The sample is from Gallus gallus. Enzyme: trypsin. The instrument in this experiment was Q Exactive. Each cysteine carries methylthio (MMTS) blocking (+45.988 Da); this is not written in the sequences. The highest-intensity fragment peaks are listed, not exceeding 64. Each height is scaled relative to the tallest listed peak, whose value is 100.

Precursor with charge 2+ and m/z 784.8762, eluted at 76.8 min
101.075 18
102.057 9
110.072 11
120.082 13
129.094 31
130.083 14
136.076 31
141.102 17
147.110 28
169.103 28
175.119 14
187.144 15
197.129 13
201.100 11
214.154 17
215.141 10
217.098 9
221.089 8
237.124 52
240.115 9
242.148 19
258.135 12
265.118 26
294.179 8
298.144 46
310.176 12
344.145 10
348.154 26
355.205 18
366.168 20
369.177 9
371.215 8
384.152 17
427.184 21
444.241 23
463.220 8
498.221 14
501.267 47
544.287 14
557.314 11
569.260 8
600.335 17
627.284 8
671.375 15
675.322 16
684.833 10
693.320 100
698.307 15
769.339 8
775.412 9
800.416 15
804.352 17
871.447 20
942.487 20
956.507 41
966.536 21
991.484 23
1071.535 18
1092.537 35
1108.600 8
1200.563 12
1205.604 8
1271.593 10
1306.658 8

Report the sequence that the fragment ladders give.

The uncharged mass of the precursor at m/z 784.8762 (2+) is 1567.738 Da.

y ions: C-terminus first, starting mass water plus a proton (19.018):
y1 147.110: +128.092 = K
y 444.241: +297.131 = a gap of unknown composition
y 501.267: +57.026 = G
y 600.335: +99.068 = V
y 671.375: +71.040 = A
y 800.416: +129.041 = E
y 871.447: +71.031 = A
y 942.487: +71.040 = A
y 1071.535: +129.048 = E
y 1200.563: +129.028 = E
y 1271.593: +71.030 = A
Gap between the last y ion and the whole peptide (MH+): 297.15 = a gap of unknown composition

b-ion ladder, read starting at the N-terminus, from a single proton (1.007):
b 298.144: +297.137 = a gap of unknown composition
b 369.177: +71.033 = A
b 498.221: +129.044 = E
b 698.307: +200.086 = a gap that could be A + E
b 769.339: +71.032 = A

Partial sequence: [gap 297.137]AEEAAEAVG[gap 297.131]K.

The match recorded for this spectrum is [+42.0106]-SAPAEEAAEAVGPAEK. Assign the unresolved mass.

[+42.0106]-SAP weighs 297.132, for the gap of 297.137.
PAE weighs 297.132, for the gap of 297.131.
The whole peptide comes to 1567.737 Da, against 1567.738 measured.

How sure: near certain
Fragment matches: [(147.110, "y1"), (444.241, "y4"), (501.267, "y5"), (600.335, "y6"), (671.375, "y7"), (800.416, "y8"), (871.447, "y9"), (942.487, "y10"), (1071.535, "y11"), (1200.563, "y12"), (1271.593, "y13"), (684.833, "y14^2"), (298.144, "b3"), (369.177, "b4"), (498.221, "b5"), (698.307, "b7"), (769.339, "b8"), (427.184, "int PAEE"), (569.260, "int PAEEAA")]